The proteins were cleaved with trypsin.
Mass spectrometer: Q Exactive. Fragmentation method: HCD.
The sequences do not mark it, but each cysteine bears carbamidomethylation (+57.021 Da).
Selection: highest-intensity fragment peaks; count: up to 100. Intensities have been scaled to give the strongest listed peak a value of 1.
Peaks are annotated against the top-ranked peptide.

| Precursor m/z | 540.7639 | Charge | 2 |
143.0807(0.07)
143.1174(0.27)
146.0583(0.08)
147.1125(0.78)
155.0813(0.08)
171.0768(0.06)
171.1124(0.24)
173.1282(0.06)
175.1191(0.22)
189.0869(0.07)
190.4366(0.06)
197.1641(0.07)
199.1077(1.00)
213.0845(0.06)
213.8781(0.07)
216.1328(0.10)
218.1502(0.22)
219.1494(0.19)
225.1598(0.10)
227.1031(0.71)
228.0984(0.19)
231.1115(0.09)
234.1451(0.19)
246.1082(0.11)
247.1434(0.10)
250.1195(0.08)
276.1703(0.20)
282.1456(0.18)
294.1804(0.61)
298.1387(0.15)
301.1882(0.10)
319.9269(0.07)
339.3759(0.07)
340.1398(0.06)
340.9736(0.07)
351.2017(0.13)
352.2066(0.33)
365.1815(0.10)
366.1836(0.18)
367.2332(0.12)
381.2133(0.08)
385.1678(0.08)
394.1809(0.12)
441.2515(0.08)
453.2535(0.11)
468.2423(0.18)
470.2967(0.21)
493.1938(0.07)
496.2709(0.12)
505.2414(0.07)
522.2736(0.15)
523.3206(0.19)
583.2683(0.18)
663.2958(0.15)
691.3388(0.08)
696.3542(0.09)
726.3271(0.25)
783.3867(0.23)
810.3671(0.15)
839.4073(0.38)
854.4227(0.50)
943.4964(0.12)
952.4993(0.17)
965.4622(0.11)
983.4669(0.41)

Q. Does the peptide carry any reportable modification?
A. No, nothing to report.

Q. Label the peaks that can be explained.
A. a2 at 199.11, y1 at 147.11, b2 at 227.10, y8 at 854.42, y9 at 983.47, y7 at 783.39, y2 at 218.15, y4 at 468.24, y5 at 583.27, b3 at 298.14, y9-H2O at 965.46, y6 at 696.35, y3 at 381.21, b4 at 385.17

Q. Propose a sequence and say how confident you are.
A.
#1 PEASIDSYAK, probability 99%

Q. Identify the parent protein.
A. Carnitine O-palmitoyltransferase 1, liver isoform (Cpt1a, P32198), residues 432 to 441.

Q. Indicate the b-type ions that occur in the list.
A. b2, b3 and b4.

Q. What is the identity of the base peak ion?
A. You are looking at a2 at m/z 199.1077, which corresponds to the first 2 residues (PE), charge 1+, minus CO.